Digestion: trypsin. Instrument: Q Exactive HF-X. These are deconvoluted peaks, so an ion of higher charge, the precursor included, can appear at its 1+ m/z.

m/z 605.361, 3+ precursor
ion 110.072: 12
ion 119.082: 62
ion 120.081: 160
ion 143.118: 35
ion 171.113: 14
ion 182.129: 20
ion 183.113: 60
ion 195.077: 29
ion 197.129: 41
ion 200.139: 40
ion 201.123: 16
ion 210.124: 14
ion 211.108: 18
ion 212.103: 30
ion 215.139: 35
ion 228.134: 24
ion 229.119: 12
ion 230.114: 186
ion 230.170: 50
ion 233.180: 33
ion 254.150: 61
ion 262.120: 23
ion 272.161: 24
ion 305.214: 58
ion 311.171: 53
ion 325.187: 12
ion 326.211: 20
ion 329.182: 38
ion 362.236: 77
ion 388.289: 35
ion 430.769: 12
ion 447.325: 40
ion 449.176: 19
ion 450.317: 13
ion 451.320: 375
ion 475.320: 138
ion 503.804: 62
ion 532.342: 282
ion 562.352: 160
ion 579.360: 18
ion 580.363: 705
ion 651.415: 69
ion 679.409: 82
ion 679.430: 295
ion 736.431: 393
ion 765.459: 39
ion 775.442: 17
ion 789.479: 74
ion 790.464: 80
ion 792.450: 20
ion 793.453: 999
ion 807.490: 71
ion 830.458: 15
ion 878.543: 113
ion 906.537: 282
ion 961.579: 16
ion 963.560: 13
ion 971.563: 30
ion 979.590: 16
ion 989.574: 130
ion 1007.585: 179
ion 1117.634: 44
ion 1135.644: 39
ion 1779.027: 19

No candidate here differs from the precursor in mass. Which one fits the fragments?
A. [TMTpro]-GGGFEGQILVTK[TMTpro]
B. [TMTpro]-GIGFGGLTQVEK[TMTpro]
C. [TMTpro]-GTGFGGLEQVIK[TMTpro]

B; [TMTpro]-GIGFGGLTQVEK[TMTpro]. Matched b and y ions: 2 for A, 13 for B and 2 for C.

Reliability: 99%
Annotated peaks: 120.081 imm. F, 143.118 internal IG-CO, 171.113 internal IG, 197.129 internal LT-H2O, 200.139 internal QV-CO, 201.123 internal VE-CO, 211.108 internal VE-H2O, 212.103 internal TQ-H2O, 215.139 internal LT, 228.134 internal QV, 229.119 internal VE, 230.114 internal TQ, 254.150 internal GLT-H2O, 262.120 internal GFG, 272.161 internal GLT, 305.214 cleaved tag, 311.171 internal TQV-H2O, 329.182 internal TQV, 362.236 b1+, 447.325 a2+, 451.320 y1+, 475.320 b2+, 532.342 b3+, 562.352 y2-H2O+, 580.363 y2+, 651.415 a4+, 679.409 b4+, 679.430 y3+, 736.431 b5+, 765.459 a6+, 775.442 b6-H2O+, 789.479 y4-H2O+, 790.464 y4-NH3+, 793.453 b6+, 807.490 y4+, 878.543 a7+, 906.537 b7+, 979.590 a8+, 989.574 b8-H2O+, 1007.585 b8+, 1117.634 b9-H2O+, 1135.644 b9+